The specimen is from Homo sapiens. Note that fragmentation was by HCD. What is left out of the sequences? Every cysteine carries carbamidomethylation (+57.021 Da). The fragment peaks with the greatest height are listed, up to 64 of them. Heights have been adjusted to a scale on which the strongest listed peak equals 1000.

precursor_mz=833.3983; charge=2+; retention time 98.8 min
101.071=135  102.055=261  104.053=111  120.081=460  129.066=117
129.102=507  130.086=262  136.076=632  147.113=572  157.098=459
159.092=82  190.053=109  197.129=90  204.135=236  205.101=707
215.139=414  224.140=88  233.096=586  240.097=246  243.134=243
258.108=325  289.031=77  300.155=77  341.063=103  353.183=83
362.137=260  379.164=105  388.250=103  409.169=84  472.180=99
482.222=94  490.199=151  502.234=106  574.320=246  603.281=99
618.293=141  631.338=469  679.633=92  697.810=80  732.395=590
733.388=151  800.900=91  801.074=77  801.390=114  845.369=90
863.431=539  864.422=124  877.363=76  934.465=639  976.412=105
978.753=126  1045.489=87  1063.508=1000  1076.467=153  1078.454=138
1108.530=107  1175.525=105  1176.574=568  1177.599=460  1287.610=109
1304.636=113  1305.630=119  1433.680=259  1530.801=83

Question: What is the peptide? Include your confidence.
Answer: {"TMEQLEAMTGGEQLK": "99%"}

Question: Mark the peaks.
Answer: {"imm. Q": 101.07, "imm. E": 102.06, "imm. M": 104.05, "y1-H2O+": 129.10, "y1-NH3+": 130.09, "y1+": 147.11, "a2+": 205.10, "LE-CO internal": 215.14, "b2+": 233.10, "EQ-H2O internal": 240.10, "LE internal": 243.13, "EQ internal": 258.11, "b3+": 362.14, "y3+": 388.25, "b4-H2O+": 472.18, "b4+": 490.20, "MEQL internal": 502.23, "y5+": 574.32, "b5+": 603.28, "y6+": 631.34, "y7+": 732.40, "y8+": 863.43, "y9+": 934.47, "y10-H2O+": 1045.49, "y10+": 1063.51, "y11+": 1176.57, "y12-NH3+": 1287.61, "y12+": 1304.64, "y12+ iso1": 1305.63, "y13+": 1433.68}

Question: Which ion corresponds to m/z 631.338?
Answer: The peak at m/z 631.338 is the ion y6+, which here means the last 6 residues (GGEQLK), charge 1+.